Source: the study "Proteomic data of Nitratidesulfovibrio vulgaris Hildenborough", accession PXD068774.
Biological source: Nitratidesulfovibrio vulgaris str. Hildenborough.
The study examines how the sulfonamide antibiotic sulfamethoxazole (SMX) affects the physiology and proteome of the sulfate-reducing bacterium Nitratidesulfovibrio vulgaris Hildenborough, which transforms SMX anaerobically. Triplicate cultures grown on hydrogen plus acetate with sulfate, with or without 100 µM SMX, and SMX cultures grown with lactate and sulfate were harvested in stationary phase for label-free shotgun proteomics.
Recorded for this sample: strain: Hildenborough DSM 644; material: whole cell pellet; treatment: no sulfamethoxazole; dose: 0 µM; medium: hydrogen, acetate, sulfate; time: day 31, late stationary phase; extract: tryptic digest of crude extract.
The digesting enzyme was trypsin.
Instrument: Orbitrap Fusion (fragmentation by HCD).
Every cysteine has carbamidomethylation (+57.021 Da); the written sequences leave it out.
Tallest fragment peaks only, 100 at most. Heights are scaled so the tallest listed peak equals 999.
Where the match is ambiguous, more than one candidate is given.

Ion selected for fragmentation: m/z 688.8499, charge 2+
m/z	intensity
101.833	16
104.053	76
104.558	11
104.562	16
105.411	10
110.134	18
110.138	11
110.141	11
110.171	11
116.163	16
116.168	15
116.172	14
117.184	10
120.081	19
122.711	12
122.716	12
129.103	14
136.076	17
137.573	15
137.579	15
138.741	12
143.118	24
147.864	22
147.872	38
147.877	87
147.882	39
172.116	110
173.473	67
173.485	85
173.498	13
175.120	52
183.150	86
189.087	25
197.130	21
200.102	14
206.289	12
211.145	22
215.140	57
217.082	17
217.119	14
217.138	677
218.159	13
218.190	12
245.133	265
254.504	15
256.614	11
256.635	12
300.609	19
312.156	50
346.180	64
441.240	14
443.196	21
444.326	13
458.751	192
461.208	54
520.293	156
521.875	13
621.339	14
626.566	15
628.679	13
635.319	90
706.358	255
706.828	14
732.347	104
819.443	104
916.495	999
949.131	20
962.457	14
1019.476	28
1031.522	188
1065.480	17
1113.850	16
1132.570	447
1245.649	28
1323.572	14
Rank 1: MLTDPIADMLTR
Certainty: near certain
Competing matches: none
Modifications: none
Chemical formula: C58H101N15O19S2
Theoretical neutral mass: 1375.6840 Da
Bond coverage: 9 of 11
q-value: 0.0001
Protein: Small ribosomal subunit protein uS8 (rpsH, Q72CG6)
Position in protein: 1-12
Neutral mass: 1375.685 Da
Residues whose order the peaks leave open: M9-T11
Fragment assignments: y1 175.12, y4 520.29, y5 635.32, y6 706.36, y7 819.44, y8 916.50, y8++ 458.75, y9 1031.52, y10 1132.57, y11 1245.65, b2 245.13, b3 346.18, b4 461.21, b4-H2O 443.20, a2 217.14, PI-CO internal 183.15, TD-CO internal 189.09, LT-H2O internal 197.13, PI internal 211.15, LT internal 215.14, TD internal 217.08, imm(M) 104.05